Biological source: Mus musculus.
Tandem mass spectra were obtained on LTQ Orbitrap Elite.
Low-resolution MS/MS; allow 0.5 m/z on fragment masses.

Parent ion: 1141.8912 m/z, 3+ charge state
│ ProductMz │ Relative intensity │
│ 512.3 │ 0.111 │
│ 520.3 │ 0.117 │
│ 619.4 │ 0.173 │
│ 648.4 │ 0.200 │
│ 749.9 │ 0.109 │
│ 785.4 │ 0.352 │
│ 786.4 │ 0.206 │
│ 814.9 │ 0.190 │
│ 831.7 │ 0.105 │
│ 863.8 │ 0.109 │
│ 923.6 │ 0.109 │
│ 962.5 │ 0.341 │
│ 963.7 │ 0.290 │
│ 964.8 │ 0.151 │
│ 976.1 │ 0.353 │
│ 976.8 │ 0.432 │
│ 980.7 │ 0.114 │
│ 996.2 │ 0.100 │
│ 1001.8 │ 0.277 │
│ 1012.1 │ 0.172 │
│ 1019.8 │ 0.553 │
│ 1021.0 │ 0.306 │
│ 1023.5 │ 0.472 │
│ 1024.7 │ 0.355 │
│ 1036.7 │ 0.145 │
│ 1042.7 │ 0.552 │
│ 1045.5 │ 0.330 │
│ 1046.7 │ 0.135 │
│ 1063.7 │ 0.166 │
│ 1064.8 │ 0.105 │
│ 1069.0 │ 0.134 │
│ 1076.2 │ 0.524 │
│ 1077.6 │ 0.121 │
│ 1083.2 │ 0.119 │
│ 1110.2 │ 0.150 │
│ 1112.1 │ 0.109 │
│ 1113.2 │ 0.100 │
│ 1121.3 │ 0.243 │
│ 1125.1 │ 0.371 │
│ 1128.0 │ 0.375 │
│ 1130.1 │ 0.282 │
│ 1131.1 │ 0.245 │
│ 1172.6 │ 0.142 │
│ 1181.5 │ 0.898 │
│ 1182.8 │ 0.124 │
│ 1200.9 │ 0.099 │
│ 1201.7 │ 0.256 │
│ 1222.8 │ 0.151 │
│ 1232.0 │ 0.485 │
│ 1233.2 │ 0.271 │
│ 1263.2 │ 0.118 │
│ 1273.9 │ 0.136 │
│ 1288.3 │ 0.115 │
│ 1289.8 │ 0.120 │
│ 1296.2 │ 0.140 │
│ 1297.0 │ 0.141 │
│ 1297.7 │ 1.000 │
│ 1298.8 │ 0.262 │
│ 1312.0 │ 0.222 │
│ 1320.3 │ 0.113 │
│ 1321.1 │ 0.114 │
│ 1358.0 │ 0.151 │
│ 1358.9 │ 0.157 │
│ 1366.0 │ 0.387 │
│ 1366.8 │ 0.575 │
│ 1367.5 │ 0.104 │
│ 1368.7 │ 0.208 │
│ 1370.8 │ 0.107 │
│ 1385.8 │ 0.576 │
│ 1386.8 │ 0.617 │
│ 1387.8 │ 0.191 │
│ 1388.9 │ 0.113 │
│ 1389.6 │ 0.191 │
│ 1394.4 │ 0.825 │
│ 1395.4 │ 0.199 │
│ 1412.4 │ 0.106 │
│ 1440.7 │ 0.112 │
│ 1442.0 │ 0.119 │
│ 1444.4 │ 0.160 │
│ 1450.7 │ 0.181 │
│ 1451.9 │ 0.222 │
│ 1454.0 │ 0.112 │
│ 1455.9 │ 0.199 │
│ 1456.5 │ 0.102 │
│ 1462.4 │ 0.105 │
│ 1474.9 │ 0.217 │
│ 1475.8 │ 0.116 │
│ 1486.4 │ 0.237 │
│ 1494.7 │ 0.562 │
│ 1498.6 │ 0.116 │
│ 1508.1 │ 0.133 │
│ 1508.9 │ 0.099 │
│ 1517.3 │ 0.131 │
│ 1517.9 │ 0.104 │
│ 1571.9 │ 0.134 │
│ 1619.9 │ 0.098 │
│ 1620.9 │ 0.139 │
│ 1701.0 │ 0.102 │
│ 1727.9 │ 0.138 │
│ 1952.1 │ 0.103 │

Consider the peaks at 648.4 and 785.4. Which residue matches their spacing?
Difference 137.0, in line with histidine (H) (residue mass 137.1).

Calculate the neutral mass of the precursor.
The neutral mass is 3422.652 Da, from (m/z − 1.00728) × 3.

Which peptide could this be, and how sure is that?
VSIHSLGHMTPILSPQNLLSC(cam)DTHHQQGC(cam)R, firm

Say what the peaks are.
m/z 512.3: y8++
m/z 520.3: y4+
m/z 648.4: y5+
m/z 785.4: y6+
m/z 786.4: y6+ M+1
m/z 962.5: b9+
m/z 976.1: y16++
m/z 1019.8: y17++
m/z 1023.5: y8+
m/z 1024.7: y8+ M+1
m/z 1063.7: b20++
m/z 1076.2: y18++
m/z 1181.5: y20++
m/z 1232.0: y21++
m/z 1320.3: b24++
m/z 1366.0: y23++
m/z 1386.8: b13+
m/z 1387.8: b13+ M+1
m/z 1394.4: y24++
m/z 1450.7: y25++
m/z 1494.7: y26++
m/z 1498.6: y12+